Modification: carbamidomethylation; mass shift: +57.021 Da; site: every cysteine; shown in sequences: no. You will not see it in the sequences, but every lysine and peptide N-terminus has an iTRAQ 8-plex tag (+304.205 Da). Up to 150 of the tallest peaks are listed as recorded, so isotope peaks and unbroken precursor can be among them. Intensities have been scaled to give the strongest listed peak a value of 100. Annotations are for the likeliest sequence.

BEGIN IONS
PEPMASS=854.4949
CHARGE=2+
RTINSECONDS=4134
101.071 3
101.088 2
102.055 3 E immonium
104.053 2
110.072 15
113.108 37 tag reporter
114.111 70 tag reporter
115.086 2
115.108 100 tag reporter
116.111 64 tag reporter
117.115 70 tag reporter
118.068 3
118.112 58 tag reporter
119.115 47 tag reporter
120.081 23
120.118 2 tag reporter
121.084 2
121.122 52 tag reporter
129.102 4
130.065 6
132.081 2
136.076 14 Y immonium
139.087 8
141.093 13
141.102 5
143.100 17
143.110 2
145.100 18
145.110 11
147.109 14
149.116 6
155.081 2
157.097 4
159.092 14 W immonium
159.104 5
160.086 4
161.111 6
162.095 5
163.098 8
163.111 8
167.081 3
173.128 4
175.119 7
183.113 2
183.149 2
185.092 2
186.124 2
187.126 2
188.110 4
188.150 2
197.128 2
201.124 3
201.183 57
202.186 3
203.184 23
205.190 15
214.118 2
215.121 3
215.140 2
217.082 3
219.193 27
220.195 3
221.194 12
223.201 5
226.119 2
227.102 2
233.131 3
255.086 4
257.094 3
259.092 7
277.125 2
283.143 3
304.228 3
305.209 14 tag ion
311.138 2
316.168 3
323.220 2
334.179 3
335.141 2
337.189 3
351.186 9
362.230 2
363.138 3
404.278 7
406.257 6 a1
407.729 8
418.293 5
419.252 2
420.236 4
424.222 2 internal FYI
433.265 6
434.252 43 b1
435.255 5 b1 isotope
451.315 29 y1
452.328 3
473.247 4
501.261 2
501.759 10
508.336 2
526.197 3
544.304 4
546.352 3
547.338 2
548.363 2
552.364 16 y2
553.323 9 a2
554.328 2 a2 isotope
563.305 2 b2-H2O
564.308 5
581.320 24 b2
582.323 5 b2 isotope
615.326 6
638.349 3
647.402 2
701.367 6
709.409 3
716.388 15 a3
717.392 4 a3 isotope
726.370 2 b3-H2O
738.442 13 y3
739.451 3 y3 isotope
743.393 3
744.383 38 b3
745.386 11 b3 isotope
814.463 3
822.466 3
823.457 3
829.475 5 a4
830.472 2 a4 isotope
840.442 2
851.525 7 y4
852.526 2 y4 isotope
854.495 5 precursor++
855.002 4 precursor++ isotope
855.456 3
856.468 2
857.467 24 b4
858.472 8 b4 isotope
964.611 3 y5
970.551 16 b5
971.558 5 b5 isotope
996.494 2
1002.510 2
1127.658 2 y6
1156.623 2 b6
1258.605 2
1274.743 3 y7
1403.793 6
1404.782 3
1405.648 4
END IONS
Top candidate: EFYILWTK (almost certain, 99%)
Modified residues: only the fixed ones; Mass error: -6.1 ppm; Matched intensity: 60%; Bond coverage: 7 of 7; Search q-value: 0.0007; From protein: Calpain-2 catalytic subunit (CAPN2, P17655); Position in protein: 596-603; Taxon: Homo sapiens; Neutral mass: 1706.975 Da; Residues the ladder does not order: none

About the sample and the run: The sample was prepared from Homo sapiens. Sample details: material: uterosacral ligament connective tissue. Protease for the digest: trypsin. Source instrument: Q Exactive.